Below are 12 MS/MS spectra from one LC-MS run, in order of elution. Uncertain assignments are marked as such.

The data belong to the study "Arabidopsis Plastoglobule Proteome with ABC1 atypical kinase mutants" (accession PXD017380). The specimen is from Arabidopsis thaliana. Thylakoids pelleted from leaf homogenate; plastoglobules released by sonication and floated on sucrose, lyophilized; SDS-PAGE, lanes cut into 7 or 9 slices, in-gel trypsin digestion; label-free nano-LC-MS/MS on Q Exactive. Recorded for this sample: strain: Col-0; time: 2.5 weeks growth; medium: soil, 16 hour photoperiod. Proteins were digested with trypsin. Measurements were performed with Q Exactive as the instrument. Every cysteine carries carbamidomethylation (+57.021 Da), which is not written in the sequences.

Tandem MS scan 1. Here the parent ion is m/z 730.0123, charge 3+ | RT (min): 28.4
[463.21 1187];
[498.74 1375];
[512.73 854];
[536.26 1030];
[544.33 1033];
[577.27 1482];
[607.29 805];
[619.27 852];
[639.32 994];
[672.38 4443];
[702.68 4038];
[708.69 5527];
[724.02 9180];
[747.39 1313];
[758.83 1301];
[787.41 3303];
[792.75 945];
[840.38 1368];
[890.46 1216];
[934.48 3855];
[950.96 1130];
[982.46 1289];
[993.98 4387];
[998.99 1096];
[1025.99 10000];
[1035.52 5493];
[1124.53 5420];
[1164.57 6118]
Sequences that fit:
* HSGRP[+15.9949]GGMT[+27.9949]VETFDQLQQR (confidence 0.35)
* HSGRPGGM[+15.9949]T[+27.9949]VETFDQLQQR (confidence 0.30)
* HS[+27.9949]GRPGGM[+15.9949]TVETFDQLQQR (confidence 0.20)
The fragments leave the site open.
Protein's organism: Arabidopsis thaliana
What each peak is under the best match: 463.21 -> b9(2+); 512.73 -> b10(2+); 544.33 -> y4; 577.27 -> b11(2+); 619.27 -> b12-NH3(2+); 672.38 -> y5; 724.02 -> p-H2O(3+); 758.83 -> b14(2+); 787.41 -> y6; 934.48 -> y7; 982.46 -> y17(2+); 1025.99 -> y18(2+); 1035.52 -> y8; 1164.57 -> y9

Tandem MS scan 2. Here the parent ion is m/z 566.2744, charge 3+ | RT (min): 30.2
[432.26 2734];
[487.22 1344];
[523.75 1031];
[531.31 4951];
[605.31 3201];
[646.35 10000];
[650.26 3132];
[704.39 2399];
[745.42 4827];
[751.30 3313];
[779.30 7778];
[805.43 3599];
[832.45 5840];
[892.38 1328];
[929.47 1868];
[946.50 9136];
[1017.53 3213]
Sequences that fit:
* RNDTM[+31.9898]ELTVTDIEK (confidence 0.40)
What each peak is: 487.22 -> b4; 605.31 -> y5; 650.26 -> b5; 704.39 -> y6; 751.30 -> a6; 779.30 -> b6; 805.43 -> y7; 892.38 -> b7

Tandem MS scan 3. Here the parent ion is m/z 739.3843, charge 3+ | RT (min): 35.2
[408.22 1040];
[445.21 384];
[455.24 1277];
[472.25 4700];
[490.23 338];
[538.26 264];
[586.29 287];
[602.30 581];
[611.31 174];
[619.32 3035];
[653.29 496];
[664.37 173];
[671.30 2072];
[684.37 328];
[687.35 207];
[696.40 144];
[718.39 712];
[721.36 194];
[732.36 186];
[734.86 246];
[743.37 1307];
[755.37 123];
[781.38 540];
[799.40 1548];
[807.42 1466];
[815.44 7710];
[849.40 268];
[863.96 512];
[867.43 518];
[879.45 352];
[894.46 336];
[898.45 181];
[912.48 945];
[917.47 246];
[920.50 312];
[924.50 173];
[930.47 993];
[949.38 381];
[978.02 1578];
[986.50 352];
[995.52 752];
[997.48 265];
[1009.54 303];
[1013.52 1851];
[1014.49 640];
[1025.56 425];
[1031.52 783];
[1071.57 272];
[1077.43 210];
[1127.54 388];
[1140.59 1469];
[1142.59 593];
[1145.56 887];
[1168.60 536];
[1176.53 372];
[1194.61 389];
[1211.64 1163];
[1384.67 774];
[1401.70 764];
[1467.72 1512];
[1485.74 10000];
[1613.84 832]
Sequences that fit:
* W[+3.9949]ADIIKPGSVNTDPVFPNNK (confidence 0.90)
Share of listed intensity explained: 72%; Bonds covered: 13 of 19; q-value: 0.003; Residues the ladder does not order: P7-V10, P17-K20
What each peak is: 408.22 -> y7(2+); 472.25 -> y4; 490.23 -> b4; 602.30 -> y5-NH3; 619.32 -> y5; 718.39 -> y6; 734.86 -> y14-NH3(2+); 743.37 -> y14(2+); 807.42 -> y15(2+); 815.44 -> y7; 863.96 -> y16(2+); 912.48 -> b17-H2O(2+); 920.50 -> y17(2+); 930.47 -> y8; 978.02 -> y18(2+); 1013.52 -> y19(2+); 1014.49 -> y9-NH3; 1031.52 -> y9; 1071.57 -> b10; 1127.54 -> y10-H2O; 1145.56 -> y10; 1168.60 -> b11-NH3; 1384.67 -> b13-NH3; 1401.70 -> b13; 1467.72 -> y14-H2O; 1485.74 -> y14; 1613.84 -> y15

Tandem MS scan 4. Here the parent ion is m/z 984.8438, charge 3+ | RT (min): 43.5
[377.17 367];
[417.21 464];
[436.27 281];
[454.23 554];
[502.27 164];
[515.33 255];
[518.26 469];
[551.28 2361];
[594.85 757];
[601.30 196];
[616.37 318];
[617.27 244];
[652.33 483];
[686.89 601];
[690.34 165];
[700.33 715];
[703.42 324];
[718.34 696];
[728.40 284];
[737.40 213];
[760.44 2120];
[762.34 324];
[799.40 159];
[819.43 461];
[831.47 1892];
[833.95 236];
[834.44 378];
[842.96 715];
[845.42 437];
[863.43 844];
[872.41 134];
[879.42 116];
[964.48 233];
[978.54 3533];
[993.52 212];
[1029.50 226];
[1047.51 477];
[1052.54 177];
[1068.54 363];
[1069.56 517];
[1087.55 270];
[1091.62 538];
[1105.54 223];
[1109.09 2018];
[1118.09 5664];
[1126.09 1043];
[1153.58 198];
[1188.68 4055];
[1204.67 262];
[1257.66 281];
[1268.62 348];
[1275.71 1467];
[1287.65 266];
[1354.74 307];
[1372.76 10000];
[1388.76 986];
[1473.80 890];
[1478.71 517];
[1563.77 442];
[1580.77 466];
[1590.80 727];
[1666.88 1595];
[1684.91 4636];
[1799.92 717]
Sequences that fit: none found

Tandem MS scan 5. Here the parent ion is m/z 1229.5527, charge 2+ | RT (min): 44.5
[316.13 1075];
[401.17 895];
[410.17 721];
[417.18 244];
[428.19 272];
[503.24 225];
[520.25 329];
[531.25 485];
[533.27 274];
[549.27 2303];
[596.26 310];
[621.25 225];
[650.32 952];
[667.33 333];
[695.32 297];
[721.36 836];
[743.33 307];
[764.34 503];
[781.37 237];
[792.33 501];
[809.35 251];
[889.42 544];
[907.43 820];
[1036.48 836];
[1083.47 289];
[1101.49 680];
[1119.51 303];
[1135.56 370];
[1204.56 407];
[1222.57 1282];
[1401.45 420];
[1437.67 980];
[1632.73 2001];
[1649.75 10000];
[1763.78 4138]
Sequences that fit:
* WVDFFNPDSQSVEWATPW[+31.9898]SK (confidence 0.85)
Share of listed intensity explained: 84%; Bonds covered: 11 of 19; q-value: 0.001; Residues the ladder does not order: W1-D3, P7-D8, S9-Q10, P17-K20
What each peak is: 401.17 -> b3; 410.17 -> internal DFF; 531.25 -> y4-H2O; 549.27 -> y4; 650.32 -> y5; 667.33 -> a5; 695.32 -> b5; 721.36 -> y6; 781.37 -> a6; 792.33 -> b6-NH3; 809.35 -> b6; 889.42 -> y7-H2O; 907.43 -> y7; 1036.48 -> y8; 1135.56 -> y9; 1204.56 -> y10-H2O; 1222.57 -> y10; 1437.67 -> y12; 1632.73 -> y14-NH3; 1649.75 -> y14; 1763.78 -> y15

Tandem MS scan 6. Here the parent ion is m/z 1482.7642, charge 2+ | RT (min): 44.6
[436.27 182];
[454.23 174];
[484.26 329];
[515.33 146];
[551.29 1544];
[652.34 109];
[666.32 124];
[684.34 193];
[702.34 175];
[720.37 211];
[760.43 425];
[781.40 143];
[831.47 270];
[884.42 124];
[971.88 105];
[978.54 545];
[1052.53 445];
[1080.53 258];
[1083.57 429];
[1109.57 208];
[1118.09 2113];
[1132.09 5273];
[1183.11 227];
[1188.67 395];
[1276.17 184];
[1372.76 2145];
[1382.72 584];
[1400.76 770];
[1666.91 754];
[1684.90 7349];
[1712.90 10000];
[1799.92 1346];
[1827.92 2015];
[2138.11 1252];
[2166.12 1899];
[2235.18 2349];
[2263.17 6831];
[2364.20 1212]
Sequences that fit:
* EAPVGFTPPQLDPNT[+27.9949]PSPIFAGSTGGLLR (confidence 0.20)
* EAPVGFTPPQLDPNTPS[+27.9949]PIFAGSTGGLLR (confidence 0.10)
The fragments leave the site open.
What each peak is under the best match: 454.23 -> b5; 515.33 -> y5; 551.29 -> internal PPQLD; 684.34 -> b7-H2O; 702.34 -> b7; 760.43 -> y8; 781.40 -> b8-H2O; 831.47 -> y9; 978.54 -> y10; 1083.57 -> y21(2+); 1132.09 -> y22(2+); 1188.67 -> y12; 1372.76 -> y14; 1382.72 -> y27(2+); 1712.90 -> y17; 1827.92 -> y18; 2166.12 -> y21; 2263.17 -> y22; 2364.20 -> y23

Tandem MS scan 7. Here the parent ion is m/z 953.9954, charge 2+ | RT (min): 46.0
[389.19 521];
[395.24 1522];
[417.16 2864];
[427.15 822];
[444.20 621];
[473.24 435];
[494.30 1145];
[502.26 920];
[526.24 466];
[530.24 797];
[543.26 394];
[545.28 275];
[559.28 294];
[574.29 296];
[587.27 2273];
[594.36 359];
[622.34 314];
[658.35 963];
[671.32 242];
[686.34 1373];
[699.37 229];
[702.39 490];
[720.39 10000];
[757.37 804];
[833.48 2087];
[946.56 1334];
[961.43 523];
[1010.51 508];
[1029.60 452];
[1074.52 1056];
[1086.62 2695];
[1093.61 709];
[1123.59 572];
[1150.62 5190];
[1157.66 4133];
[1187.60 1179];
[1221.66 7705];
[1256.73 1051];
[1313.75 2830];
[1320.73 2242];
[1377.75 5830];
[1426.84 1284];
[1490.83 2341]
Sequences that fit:
* [+27.9949]-WAMLGVAGM[+15.9949]LLPEVFTK (confidence 0.85)
Share of listed intensity explained: 91%; Bonds covered: 11 of 16; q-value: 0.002; Protein's organism: Arabidopsis thaliana; Residues the ladder does not order: W1-M3, P12-E13, F15-K17
What each peak is: 395.24 -> y3; 417.16 -> b3; 473.24 -> internal PEVF; 494.30 -> y4; 530.24 -> b4; 574.29 -> internal PEVFT; 587.27 -> b5; 686.34 -> b6; 702.39 -> y6-H2O; 720.39 -> y6; 757.37 -> b7; 833.48 -> y7; 946.56 -> y8; 961.43 -> b9; 1010.51 -> b10-CH4SO; 1029.60 -> y9-CH4SO; 1074.52 -> b10; 1086.62 -> y10-CH4SO; 1093.61 -> y9; 1123.59 -> b11-CH4SO; 1150.62 -> y10; 1157.66 -> y11-CH4SO; 1187.60 -> b11; 1221.66 -> y11; 1256.73 -> y12-CH4SO; 1313.75 -> y13-CH4SO; 1320.73 -> y12; 1377.75 -> y13; 1426.84 -> y14-CH4SO; 1490.83 -> y14

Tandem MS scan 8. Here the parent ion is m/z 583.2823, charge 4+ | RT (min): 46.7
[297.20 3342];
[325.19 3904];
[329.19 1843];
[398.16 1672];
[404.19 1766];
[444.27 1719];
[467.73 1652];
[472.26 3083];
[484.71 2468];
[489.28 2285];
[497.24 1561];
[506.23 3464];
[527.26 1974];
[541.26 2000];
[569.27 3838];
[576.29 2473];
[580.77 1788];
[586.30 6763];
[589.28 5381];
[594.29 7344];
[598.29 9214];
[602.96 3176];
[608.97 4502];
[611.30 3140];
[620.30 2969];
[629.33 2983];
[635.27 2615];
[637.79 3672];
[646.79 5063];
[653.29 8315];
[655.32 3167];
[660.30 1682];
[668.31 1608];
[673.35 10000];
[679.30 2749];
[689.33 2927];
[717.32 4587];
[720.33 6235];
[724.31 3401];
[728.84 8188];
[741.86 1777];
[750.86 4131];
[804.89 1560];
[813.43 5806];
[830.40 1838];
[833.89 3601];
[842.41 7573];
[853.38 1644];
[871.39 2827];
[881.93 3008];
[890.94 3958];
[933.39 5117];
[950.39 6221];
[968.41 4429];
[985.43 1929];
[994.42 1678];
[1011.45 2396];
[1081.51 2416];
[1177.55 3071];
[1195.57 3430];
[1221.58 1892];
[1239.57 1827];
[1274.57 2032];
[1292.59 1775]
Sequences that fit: unassigned

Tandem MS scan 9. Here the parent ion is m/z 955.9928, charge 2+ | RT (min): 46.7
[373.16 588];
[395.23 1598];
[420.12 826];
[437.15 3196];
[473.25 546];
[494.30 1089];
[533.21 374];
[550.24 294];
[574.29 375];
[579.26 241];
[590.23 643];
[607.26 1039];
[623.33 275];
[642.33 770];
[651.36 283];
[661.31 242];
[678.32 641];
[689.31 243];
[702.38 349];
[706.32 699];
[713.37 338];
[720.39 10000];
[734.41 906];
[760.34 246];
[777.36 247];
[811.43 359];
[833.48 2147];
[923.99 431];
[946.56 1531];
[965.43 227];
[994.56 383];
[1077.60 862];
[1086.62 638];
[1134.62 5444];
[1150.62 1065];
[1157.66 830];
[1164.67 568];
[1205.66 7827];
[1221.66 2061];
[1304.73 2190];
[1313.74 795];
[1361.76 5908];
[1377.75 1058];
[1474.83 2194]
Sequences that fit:
* W[+31.9898]AM[+15.9949]LGVAGMLLPEVFTK (confidence 0.90)
Share of listed intensity explained: 79%; Bonds covered: 13 of 16; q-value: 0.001; Protein's organism: Arabidopsis thaliana; Residues the ladder does not order: W1-A2, F15-K17
What each peak is: 395.23 -> y3; 437.15 -> b3; 494.30 -> y4; 550.24 -> b4; 574.29 -> internal PEVFT; 579.26 -> a5; 607.26 -> b5; 623.33 -> y5; 642.33 -> b6-CH4SO; 702.38 -> y6-H2O; 706.32 -> b6; 713.37 -> b7-CH4SO; 720.39 -> y6; 777.36 -> b7; 811.43 -> y15(2+); 833.48 -> y7; 923.99 -> p-CH4SO(2+); 946.56 -> y8; 965.43 -> b9; 1077.60 -> y9; 1134.62 -> y10; 1205.66 -> y11; 1304.73 -> y12; 1361.76 -> y13; 1474.83 -> y14

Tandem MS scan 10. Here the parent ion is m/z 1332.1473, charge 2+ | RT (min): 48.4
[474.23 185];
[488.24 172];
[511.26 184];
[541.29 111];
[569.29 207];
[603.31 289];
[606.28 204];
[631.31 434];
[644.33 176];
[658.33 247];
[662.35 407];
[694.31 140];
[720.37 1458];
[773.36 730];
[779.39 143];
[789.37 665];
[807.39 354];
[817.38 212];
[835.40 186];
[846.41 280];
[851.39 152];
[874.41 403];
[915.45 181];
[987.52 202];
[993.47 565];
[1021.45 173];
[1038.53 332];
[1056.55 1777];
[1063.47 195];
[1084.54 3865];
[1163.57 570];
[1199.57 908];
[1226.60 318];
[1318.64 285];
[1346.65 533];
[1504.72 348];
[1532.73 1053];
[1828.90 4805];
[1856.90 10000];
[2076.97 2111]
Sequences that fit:
* LTGTDVGYPGGLWFDPLGWGS[+27.9949]GSPAK (confidence 0.20)
* LTGTDVGYPGGLWFDPLGWGSGS[+27.9949]PAK (confidence 0.20)
The fragments leave the site open.
What each peak is under the best match: 488.24 -> b5; 569.29 -> b6-H2O; 631.31 -> y7; 644.33 -> b7; 789.37 -> b8-H2O; 807.39 -> b8; 817.38 -> y8; 874.41 -> y9; 1084.54 -> y11; 1199.57 -> y12; 1346.65 -> y13; 1532.73 -> y14; 1828.90 -> b18-H2O; 1856.90 -> y18; 2076.97 -> y20

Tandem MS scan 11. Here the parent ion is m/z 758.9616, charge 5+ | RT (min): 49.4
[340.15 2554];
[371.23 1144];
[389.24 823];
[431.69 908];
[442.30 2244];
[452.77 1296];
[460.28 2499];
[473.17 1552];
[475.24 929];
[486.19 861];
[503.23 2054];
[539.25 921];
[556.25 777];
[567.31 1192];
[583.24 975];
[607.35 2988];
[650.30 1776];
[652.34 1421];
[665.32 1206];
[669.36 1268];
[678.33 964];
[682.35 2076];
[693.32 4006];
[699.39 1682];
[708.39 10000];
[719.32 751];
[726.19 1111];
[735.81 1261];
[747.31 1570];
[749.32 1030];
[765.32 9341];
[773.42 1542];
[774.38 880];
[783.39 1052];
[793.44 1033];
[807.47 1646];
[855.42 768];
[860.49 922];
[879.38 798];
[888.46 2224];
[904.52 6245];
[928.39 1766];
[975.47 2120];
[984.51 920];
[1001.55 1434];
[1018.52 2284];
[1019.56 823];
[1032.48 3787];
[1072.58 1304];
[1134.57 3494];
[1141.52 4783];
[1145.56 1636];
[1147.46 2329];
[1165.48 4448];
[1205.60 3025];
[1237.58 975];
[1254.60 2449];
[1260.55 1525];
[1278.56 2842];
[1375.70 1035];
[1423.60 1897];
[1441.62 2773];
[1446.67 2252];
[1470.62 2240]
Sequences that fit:
* INGLDGVGEGNDLYPGGQYFDPLGLADDPVTFAELK and an aluminium ion in place of three protons (+23.958 Da), position not fixed by the fragments (confidence 0.40)
What each peak is: 371.23 -> y3-H2O; 389.24 -> y3; 452.77 -> y8(2+); 460.28 -> y4; 503.23 -> internal PGGQY; 567.31 -> internal PLGLAD; 607.35 -> y5; 650.30 -> internal PGGQYF; 693.32 -> b7; 708.39 -> y6; 793.44 -> y15(2+); 807.47 -> y7; 879.38 -> b9; 904.52 -> y8; 1001.55 -> y9-H2O; 1134.57 -> y10; 1147.46 -> b12-H2O; 1165.48 -> b12; 1205.60 -> y11; 1260.55 -> b13-H2O; 1278.56 -> b13; 1375.70 -> y13; 1423.60 -> b14-H2O; 1441.62 -> b14

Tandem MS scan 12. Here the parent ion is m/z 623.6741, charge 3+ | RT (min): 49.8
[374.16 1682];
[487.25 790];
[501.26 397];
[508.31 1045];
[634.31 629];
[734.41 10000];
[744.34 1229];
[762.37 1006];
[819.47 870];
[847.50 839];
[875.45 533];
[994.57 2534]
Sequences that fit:
* W[+3.9949]AMLGAAGIFIPEFLTK (confidence 0.35)
What each peak is: 508.31 -> y4; 634.31 -> b6; 734.41 -> y6; 744.34 -> b8-H2O; 762.37 -> b8; 847.50 -> y7; 875.45 -> b9; 994.57 -> y8